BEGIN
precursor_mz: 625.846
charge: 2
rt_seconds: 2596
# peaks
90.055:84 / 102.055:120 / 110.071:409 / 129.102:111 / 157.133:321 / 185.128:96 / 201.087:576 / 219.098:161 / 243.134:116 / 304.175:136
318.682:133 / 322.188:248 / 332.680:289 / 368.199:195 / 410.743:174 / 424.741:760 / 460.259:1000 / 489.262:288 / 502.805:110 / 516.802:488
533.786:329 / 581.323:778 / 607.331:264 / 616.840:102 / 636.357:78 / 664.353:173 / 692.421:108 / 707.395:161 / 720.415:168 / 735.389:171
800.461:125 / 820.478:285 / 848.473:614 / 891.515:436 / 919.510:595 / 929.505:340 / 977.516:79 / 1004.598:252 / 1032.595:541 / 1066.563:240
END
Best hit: ALHERIQALEA
How sure: 99%
Elemental formula: C54H91N17O17 | Theoretical neutral mass: 1249.6779 Da | Matched intensity: 82% | Backbone bonds with an ion: 9 of 10 | Observed mass: 1249.677 Da | Residues the ladder does not order: A1-L2
Marked peaks: {"90.055": "y1+", "102.055": "E immonium", "110.071": "H immonium", "157.133": "a2+", "185.128": "b2+", "201.087": "y2-H2O+", "219.098": "y2+", "243.134": "LE internal", "322.188": "b3+", "424.741": "b7++", "460.259": "b8++", "516.802": "b9++", "533.786": "y9++", "581.323": "b10++", "607.331": "b5+", "616.840": "prec-H2O++", "692.421": "a6+", "720.415": "b6+", "800.461": "y7+", "820.478": "a7+", "848.473": "b7+", "891.515": "a8+", "919.510": "b8+", "929.505": "y8+", "1004.598": "a9+", "1032.595": "b9+", "1066.563": "y9+"}

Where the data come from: Taxon: Homo sapiens. Sample details: run type: fraction series; strain: SK-N-MC expressing HLA-A*02:01; material: cells; health: Ewing sarcoma; treatment: interferon gamma; dose: 100 IU/mL; time: 24 h; extract: HLA class I peptides (bb7.2 immunoprecipitation); fraction: 7. Keep in mind that nobody digested this sample with a protease before measuring it. The fragmentation method was HCD, and the measurements were made on Orbitrap Fusion.